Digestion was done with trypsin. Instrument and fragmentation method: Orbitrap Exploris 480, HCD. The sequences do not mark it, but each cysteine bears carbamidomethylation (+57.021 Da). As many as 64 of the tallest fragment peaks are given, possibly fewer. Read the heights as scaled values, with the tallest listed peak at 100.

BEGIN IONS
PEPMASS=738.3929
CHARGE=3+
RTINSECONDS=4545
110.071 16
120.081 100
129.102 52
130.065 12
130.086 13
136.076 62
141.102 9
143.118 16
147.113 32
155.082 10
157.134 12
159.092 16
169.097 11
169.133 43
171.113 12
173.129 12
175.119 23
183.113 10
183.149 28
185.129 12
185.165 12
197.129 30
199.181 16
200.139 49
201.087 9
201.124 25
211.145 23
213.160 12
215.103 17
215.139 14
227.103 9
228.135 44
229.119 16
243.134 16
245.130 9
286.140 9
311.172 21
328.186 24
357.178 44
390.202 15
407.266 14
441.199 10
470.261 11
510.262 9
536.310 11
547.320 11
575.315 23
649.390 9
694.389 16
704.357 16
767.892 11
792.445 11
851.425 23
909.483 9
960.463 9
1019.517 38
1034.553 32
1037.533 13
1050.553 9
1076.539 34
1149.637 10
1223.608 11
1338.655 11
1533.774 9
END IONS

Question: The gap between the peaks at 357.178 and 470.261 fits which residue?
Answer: Between the peaks lies a gap of 113.083, matching leucine or isoleucine (L/I), for which the residue mass is 113.084.

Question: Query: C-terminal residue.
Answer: Arginine [R].

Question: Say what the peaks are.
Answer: 120.081 = immonium F; 200.139 = a2; 357.178 = b3; 228.135 = b2; 1019.517 = y9; 1076.539 = y10; 851.425 = y7; 175.119 = y1; 575.315 = y5; 311.172 = int(PVN); 704.357 = y6; 407.266 = int(PIPV); 470.261 = b4; 1223.608 = y11; 1533.774 = y14; 510.262 = y9 2+

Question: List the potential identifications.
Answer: NIEIPIPVNFGPAFEGETIR
ID confidence: 99%
Lower-ranked matches: -

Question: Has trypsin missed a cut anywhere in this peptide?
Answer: Count: 0.

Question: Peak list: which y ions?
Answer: y1, y5, y6, y7, y9, y10, y11 and y14.

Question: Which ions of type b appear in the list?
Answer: b2, b3 and b4.